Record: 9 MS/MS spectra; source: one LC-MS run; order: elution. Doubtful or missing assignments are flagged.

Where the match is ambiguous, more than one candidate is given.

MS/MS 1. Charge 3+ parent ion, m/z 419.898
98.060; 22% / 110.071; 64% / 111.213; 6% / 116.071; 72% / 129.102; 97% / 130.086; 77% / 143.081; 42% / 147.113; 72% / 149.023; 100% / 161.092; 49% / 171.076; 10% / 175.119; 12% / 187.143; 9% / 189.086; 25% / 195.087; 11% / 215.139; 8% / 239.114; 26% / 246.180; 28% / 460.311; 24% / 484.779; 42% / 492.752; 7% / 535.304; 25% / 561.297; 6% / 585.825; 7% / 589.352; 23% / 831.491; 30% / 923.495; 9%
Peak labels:
* 147.113 = y1 +K
* 246.180 = y2 +V
* 460.311 = y4 +TL
* 589.352 = y5 +E
* 831.491 = y7 +NK
* 484.779 = y8++ +H
* 535.304 = y9++ +T
* 585.825 = y10++ +T
* 189.086 = b2 +ST
* 129.102 = y1-H2O
* 130.086 = y1-NH3
* 171.076 = b2-H2O
* 161.092 = a2
* 187.143 = internal TL-CO
* 215.139 = internal TL
* 239.114 = internal TH
* 110.071 = immonium H
Call: STTHNKETLVK (high, 99%)
Species: Saccharomyces cerevisiae; Observed mass: 1256.672 Da

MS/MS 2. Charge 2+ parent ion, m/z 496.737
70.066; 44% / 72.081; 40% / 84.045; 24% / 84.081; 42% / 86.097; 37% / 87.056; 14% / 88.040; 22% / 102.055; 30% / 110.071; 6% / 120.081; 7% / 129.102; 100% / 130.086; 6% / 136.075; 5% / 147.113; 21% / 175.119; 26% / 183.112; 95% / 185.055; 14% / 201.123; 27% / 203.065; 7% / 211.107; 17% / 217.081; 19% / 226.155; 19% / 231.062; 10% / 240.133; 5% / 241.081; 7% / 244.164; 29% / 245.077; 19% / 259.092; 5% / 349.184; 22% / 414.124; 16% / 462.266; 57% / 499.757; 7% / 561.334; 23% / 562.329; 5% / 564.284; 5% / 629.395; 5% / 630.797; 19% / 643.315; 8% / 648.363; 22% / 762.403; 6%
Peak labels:
* 175.119 = y1 +R
* 349.184 = y3 +SS
* 462.266 = y4 +I
* 561.334 = y5 +V
* 648.363 = y6 +S
* 762.403 = y7 +N
* 231.062 = b2 +DD
* 414.124 = b4-H2O
* 88.040 = a1
* 203.065 = a2
* 72.081 = immonium V
* 86.097 = immonium L/I
* 87.056 = immonium N
Call: DDNSVISSR (high, 99%)
Species: Saccharomyces cerevisiae; Observed mass: 991.459 Da

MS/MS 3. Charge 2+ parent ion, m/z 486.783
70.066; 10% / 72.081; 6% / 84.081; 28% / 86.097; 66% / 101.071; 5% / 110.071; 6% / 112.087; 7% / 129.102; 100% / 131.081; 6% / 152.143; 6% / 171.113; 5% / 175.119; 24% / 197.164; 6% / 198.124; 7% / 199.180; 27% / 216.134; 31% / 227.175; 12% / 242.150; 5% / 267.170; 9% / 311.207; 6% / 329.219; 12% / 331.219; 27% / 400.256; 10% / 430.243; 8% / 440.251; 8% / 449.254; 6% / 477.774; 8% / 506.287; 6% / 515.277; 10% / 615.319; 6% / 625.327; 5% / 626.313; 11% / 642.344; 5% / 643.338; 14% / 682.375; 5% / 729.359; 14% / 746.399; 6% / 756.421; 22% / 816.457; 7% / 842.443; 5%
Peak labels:
* 175.119 = y1 +R
* 331.219 = y2 +R
* 746.399 = y6
* 430.243 = y7++ +L
* 227.175 = b2 +LL
* 642.344 = b6
* 615.319 = y5-NH3
* 729.359 = y6-NH3
* 842.443 = y7-NH3
* 625.327 = b6-NH3
* 199.180 = a2
* 477.774 = p-H2O++
* 72.081 = immonium V
* 86.097 = immonium L/I
* 112.087 = immonium R-NH3
Call: LLNSVDRR (fairly high, 95%)
Species: Saccharomyces cerevisiae; Observed mass: 971.551 Da

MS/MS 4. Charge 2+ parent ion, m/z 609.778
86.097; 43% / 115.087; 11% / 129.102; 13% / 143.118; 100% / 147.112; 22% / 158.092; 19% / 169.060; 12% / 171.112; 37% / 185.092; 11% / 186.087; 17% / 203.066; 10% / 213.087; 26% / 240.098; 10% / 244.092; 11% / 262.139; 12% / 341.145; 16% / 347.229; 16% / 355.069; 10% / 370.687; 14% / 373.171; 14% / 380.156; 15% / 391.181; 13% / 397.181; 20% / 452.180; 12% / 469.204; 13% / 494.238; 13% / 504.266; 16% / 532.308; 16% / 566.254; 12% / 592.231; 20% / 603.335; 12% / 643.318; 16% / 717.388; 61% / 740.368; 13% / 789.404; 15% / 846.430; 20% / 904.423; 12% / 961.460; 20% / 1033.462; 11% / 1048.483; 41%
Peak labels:
* 147.112 = y1 +K
* 262.139 = y2 +D
* 391.181 = y3 +E
* 504.266 = y4 +I
* 603.335 = y5 +V
* 789.404 = y7 +GE
* 904.423 = y8 +D
* 1033.462 = y9 +E
* 186.087 = b2 +AN
* 129.102 = y1-H2O
* 373.171 = y3-H2O
* 169.060 = b2-NH3
* 158.092 = a2
* 86.097 = immonium L/I
Call: ANEDGEVIEDK (high, 99%)
Species: Saccharomyces cerevisiae; Observed mass: 1217.541 Da

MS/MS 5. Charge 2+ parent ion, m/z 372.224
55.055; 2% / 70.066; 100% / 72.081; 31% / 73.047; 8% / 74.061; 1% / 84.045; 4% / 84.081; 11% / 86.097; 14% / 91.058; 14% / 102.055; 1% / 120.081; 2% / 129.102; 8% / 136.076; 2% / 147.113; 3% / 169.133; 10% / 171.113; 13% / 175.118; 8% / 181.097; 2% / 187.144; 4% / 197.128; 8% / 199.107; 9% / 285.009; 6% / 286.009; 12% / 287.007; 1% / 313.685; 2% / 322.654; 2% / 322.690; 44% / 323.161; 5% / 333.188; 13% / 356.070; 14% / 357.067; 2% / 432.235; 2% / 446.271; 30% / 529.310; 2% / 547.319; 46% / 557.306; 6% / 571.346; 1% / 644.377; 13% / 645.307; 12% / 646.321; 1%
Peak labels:
* 175.118 = y1 +R
* 333.188 = y3 +AS
* 446.271 = y4 +L
* 547.319 = y5 +T
* 644.377 = y6 +P
* 322.690 = y6++
* 197.128 = b2 +VP
* 529.310 = y5-H2O
* 313.685 = y6-H2O++
* 169.133 = a2
* 171.113 = internal PT-CO
* 181.097 = internal PT-H2O
* 199.107 = internal PT
* 70.066 = immonium P
* 72.081 = immonium V
* 74.061 = immonium T
* 86.097 = immonium L/I
Call: VPTLASR (high, 98%)
Species: Saccharomyces cerevisiae; Observed mass: 742.433 Da

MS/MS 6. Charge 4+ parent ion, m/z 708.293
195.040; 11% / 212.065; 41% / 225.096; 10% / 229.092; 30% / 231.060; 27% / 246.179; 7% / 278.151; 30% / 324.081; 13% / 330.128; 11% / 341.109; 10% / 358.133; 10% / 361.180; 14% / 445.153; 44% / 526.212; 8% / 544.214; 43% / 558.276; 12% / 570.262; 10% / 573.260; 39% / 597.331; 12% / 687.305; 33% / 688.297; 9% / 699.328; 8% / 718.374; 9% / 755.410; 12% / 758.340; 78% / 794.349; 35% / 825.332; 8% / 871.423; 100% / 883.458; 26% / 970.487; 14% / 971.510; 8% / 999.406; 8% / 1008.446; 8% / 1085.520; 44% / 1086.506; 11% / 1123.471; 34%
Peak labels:
* 278.151 = y2 +MK
* 570.262 = y4 +YE
* 794.349 = y6 +SH
* 1008.446 = y8 +DV
* 1123.471 = y9 +D
* 229.092 = b2 +NN
* 358.133 = b3 +E
* 212.065 = b2-NH3
* 341.109 = b3-NH3
* 330.128 = internal DDV
Call: NNEGSSNMNM[Oxidation]NRNDLDDVSHYEMK (low, 45%); alternatively NNEGSSNM[Oxidation]NMNRNDLDDVSHYEMK (low, 45%)
Species: Saccharomyces cerevisiae; Observed mass: 2829.143 Da

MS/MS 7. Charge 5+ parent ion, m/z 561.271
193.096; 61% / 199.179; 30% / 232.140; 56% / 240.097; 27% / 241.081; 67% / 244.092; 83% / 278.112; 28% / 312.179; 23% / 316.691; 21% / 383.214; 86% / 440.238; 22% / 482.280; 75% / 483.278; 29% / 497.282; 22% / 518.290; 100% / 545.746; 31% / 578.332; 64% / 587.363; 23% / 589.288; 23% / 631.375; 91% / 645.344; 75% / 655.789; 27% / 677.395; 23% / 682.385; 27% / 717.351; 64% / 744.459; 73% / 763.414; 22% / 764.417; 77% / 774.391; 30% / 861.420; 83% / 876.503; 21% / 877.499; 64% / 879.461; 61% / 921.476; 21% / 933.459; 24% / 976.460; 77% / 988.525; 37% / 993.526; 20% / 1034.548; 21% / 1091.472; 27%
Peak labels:
* 312.179 = y2 +HR
* 383.214 = y3 +A
* 482.280 = y4 +V
* 645.344 = y5 +Y
* 774.391 = y6 +E
* 861.420 = y7 +S
* 976.460 = y8 +D
* 545.746 = y9++ +N
* 655.789 = y11++ +GY
* 879.461 = b8
* 440.238 = b8++
Call: IKGLHSDQIEEELGYNDSEYVAHR (fairly high, 90%)
Species: Saccharomyces cerevisiae; Observed mass: 2801.319 Da

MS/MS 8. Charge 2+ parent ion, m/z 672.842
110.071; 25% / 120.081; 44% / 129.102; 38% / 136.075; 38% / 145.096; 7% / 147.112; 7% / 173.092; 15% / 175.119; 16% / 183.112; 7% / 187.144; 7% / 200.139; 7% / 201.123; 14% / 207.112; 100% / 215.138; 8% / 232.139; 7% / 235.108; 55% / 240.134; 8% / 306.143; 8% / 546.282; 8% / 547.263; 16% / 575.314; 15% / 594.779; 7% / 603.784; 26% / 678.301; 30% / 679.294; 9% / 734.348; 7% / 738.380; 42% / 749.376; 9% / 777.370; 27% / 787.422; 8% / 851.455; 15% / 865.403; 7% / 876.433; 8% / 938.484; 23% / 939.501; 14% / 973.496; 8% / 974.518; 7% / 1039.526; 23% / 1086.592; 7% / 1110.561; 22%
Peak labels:
* 147.112 = y1 +K
* 575.314 = y5
* 738.380 = y6 +Y
* 851.455 = y7 +I
* 938.484 = y8 +S
* 1039.526 = y9 +T
* 1110.561 = y10 +A
* 235.108 = b2 +SF
* 306.143 = b3 +A
* 129.102 = y1-H2O
* 207.112 = a2
* 145.096 = internal AT-CO
* 173.092 = internal AT
* 183.112 = internal SI-H2O
* 201.123 = internal SI
* 120.081 = immonium F
* 136.075 = immonium Y
Call: SFATSIYNNLSK (high, 99%)
Species: Saccharomyces cerevisiae; Observed mass: 1343.669 Da

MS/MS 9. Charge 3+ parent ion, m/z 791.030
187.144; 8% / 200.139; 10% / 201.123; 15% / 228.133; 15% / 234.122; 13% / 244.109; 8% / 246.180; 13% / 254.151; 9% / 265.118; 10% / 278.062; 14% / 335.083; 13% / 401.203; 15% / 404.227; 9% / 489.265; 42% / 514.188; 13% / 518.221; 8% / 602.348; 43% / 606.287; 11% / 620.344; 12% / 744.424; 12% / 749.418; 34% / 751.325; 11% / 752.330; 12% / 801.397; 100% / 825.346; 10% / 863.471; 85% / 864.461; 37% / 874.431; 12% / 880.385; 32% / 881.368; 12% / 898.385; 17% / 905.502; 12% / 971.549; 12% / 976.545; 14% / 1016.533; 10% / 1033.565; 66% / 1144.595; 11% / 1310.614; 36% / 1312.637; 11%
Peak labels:
* 246.180 = y2 +VK
* 489.265 = y4 +NE
* 602.348 = y5 +I
* 749.418 = y6 +F
* 863.471 = y7 +N
* 976.545 = y8 +I
* 1033.565 = y9 +G
* 1310.614 = y11 +C[Methylthio]Q
* 751.325 = b6
* 898.385 = b7 +F
* 1016.533 = y9-NH3
* 1144.595 = y10-NH3
* 518.221 = b4-H2O
* 880.385 = b7-H2O
* 881.368 = b7-NH3
* 265.118 = a2
* 200.139 = internal IN-CO
* 228.133 = internal IN
* 278.062 = internal C[Methylthio]Q
* 335.083 = internal C[Methylthio]QG
Call: EYKDTNFYC[Methylthio]QGINFINEVK (high, 99%)
Species: Saccharomyces cerevisiae; Observed mass: 2370.068 Da

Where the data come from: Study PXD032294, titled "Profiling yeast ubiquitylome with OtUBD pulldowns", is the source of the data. Sample species: Saccharomyces cerevisiae. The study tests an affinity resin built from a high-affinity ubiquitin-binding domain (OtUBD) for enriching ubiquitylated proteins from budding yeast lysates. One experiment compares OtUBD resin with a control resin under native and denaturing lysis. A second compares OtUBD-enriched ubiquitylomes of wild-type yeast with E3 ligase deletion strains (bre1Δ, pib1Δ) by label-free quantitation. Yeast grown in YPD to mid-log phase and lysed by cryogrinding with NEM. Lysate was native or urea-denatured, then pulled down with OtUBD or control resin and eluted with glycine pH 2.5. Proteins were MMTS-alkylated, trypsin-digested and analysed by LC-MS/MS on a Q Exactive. Experimental condition: material: whole cell lysate, affinity pulldown eluate; medium: YPD; time: mid-exponential phase. Protease: trypsin. Acquisition was done on Q Exactive.